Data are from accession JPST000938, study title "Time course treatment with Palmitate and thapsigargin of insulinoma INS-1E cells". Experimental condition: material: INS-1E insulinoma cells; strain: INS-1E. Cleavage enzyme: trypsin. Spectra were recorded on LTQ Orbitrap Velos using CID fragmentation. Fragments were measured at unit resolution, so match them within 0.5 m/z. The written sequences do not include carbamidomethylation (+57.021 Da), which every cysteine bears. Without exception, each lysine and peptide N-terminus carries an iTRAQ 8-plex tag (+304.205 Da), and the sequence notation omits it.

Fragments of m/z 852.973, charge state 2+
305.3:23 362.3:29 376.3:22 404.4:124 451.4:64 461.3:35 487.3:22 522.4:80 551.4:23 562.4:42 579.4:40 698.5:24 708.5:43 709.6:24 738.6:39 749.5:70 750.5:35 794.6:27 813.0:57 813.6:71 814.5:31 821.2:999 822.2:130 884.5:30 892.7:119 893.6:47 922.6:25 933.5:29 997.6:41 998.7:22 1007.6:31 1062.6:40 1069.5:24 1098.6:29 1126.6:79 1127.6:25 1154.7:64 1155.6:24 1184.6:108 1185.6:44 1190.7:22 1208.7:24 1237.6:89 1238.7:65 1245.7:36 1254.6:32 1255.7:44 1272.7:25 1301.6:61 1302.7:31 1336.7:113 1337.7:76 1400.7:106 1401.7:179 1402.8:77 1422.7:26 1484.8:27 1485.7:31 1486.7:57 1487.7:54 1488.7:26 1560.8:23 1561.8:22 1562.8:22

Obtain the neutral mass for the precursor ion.
Taking the proton mass 1.00728 off the m/z and then multiplying by 2 gives 1703.931 Da.

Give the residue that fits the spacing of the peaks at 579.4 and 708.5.
The residue matching the gap of 129.1 is glutamate (E), residue mass 129.0.

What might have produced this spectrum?
VM[+15.9949]FDALEQK
Posterior probability: 0.99

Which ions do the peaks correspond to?
m/z 376.3: a1
m/z 404.4: b1
m/z 451.4: y1
m/z 551.4: b2
m/z 562.4: y2-17
m/z 579.4: y2
m/z 698.5: b3
m/z 708.5: y3
m/z 709.6: y3 M+1
m/z 813.6: b4
m/z 814.5: b4 M+1
m/z 821.2: y4
m/z 822.2: y4 M+1
m/z 884.5: b5
m/z 892.7: y5
m/z 893.6: y5 M+1
m/z 997.6: b6
m/z 998.7: b6 M+1
m/z 1007.6: y6
m/z 1098.6: a7
m/z 1126.6: b7
m/z 1127.6: b7 M+1
m/z 1154.7: y7
m/z 1155.6: y7 M+1
m/z 1237.6: b8-17
m/z 1238.7: b8-17 M+1
m/z 1254.6: b8
m/z 1301.6: y8
m/z 1302.7: y8 M+1

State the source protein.
Ubiquitin carboxyl-terminal hydrolase 47 (Usp47, A0A8I6A571, Rattus norvegicus), residues 279 to 287 (other genes whose proteins hold it: 1).

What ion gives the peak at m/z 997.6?
You are looking at b6 at m/z 997.6, which corresponds to the first 6 residues (VMFDAL), charge 1+.

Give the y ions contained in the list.
y1, y2, y3, y4, y5, y6, y7 and y8.

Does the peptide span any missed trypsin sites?
Count: 0.